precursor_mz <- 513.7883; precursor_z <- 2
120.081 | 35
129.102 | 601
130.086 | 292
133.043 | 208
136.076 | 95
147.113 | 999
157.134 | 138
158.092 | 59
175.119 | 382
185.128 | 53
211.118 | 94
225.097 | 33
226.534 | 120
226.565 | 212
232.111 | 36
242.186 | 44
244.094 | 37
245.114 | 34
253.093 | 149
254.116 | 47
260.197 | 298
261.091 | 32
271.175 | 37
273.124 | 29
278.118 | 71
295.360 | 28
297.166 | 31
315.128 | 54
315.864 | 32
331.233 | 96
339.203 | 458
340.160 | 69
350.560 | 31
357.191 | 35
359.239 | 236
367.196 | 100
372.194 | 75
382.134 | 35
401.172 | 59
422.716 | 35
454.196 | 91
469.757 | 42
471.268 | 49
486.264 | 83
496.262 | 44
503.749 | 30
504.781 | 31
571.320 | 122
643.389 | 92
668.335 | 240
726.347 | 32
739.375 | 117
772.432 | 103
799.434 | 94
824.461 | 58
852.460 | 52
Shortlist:
- AREVPDAIR, probability 99%
Modified residues: none; Cleavages seen: 6 of 8; Precursor neutral mass: 1025.562 Da; Order not fixed by the main ion series: A1-R2, P5-D6
Fragment matches:
  175.119 y_1
  668.335 b_6
  359.239 y_3
  571.320 y_5
  739.375 b_7
  211.118 b_2-NH3
  799.434 y_7
  340.160 b_3-NH3
  158.092 y_1-NH3
  824.461 a_8
  852.460 b_8
  469.757 y_8-NH3^2+
  271.175 y_2-NH3
  357.191 b_3
  504.781 precursor-H2O^2+

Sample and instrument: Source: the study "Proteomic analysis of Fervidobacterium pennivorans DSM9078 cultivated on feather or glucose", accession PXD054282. Taxon: Fervidobacterium pennivorans DSM 9078. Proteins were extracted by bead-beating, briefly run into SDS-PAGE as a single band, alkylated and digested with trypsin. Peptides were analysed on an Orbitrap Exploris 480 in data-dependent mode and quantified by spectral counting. Sample conditions: strain: DSM 9078; genome: CP003260. The digest was prepared with trypsin. Acquisition instrument: Orbitrap Exploris 480.